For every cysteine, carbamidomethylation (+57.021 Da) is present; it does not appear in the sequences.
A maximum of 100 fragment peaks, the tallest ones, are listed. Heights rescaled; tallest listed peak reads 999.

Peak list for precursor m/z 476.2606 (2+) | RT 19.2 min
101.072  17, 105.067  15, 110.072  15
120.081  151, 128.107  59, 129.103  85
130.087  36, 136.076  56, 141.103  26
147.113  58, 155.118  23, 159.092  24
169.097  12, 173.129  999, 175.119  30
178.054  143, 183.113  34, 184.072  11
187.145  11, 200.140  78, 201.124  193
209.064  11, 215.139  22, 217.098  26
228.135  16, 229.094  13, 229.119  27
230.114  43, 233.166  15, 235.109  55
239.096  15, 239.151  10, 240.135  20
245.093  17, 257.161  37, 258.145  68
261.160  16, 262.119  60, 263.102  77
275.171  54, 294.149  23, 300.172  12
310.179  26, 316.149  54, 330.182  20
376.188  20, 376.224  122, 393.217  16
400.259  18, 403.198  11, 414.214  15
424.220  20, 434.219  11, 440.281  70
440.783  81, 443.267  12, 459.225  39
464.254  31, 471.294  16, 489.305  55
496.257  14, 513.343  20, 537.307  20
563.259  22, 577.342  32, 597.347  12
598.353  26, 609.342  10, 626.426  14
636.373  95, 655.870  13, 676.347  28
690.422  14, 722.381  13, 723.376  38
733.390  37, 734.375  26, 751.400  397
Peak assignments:
- 101.072: imm. Q
- 120.081: imm. F
- 129.103: y1-H2O+
- 130.087: y1-NH3+
- 147.113: y1+
- 173.129: a2+
- 183.113: b2-H2O+
- 187.145: int LT-CO
- 201.124: b2+
- 215.139: int LT
- 229.119: int ID
- 230.114: int TQ
- 233.166: int FL-CO
- 235.109: int DF-CO
- 257.161: y2-H2O+
- 258.145: y2-NH3+
- 261.160: int FL
- 263.102: int DF
- 275.171: y2+
- 310.179: y5-NH3++
- 316.149: b3+
- 376.188: int IDF
- 376.224: y3+
- 471.294: y4-H2O+
- 489.305: y4+
- 636.373: y5+
- 733.390: y6-H2O+
- 734.375: y6-NH3+
- 751.400: y6+
Assignment: SIDFLTQK [99%]
Modifications: none; Molecular formula: C43H70N10O14; Precursor mass error: -0.7 ppm; Bonds covered: 6 of 7; Protein: ATP synthase-associated protein, putative (PF3D7_0934300, Q8I2H5); Measured neutral mass: 950.507 Da

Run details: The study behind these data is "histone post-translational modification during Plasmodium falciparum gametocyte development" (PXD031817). The sample was prepared from Plasmodium falciparum 3D7. The study characterizes histone post-translational modifications in Plasmodium falciparum gametocytes across development. Histones were extracted from early (day 4, stage II), middle (day 8, stage III-IV) and late (day 12, stage V) gametocytes and analysed by mass spectrometry. Sample conditions: strain: 3D7; material: gametocytes; extract: acid-extracted histones, in-gel digest. Digestion protease: trypsin. The experiment used Q Exactive Plus as its mass spectrometer.